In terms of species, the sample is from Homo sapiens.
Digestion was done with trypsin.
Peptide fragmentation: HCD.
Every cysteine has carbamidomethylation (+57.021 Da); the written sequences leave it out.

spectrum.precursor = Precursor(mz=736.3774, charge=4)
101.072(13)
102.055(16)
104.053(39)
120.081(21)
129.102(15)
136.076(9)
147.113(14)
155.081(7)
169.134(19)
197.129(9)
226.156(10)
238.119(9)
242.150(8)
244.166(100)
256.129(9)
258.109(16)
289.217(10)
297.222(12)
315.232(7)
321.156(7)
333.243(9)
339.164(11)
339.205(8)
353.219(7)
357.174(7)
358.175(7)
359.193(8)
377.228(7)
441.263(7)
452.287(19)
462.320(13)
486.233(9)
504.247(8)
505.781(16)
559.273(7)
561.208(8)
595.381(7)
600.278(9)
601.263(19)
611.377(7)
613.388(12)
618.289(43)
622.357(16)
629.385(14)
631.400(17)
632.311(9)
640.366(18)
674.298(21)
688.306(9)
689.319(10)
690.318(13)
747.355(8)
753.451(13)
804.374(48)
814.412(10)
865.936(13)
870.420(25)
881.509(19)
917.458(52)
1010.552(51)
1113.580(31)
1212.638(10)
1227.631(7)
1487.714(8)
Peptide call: LPAAVSTLQEMAPGTTFNPVIGDSSVDPK (98%)
Calculated monoisotopic mass: 2941.4743 Da; Error: +2.1 ppm; Explained intensity: 68%; Cleavages seen: 15 of 28; From protein: 2-oxoadipate dehydrogenase complex component E1 (DHTKD1, Q96HY7); Organism: Homo sapiens; Observed mass: 2941.480 Da
Peaks accounted for:
y1	147.113
y2	244.166
y3	359.193
y7	747.355
y8	804.374
y9	917.458
y11	1113.580
y12	1227.631
y17 2+	865.936
b4	353.219
b5	452.287
b7	640.366
b8	753.451
b9	881.509
b10	1010.552
b12	1212.638
y1-H2O	129.102
y2-H2O	226.156
b7-H2O	622.357
int PG	155.081
int PV-CO	169.134
int PV	197.129
int PGT-H2O	238.119
int LQ	242.150
int PGT	256.129
int QE	258.109
int PAAV	339.205
int PGTT	357.174
int PGTTF	504.247
int PGTTFN	618.289
Imm-Q	101.072
Imm-E	102.055
Imm-M	104.053
Imm-F	120.081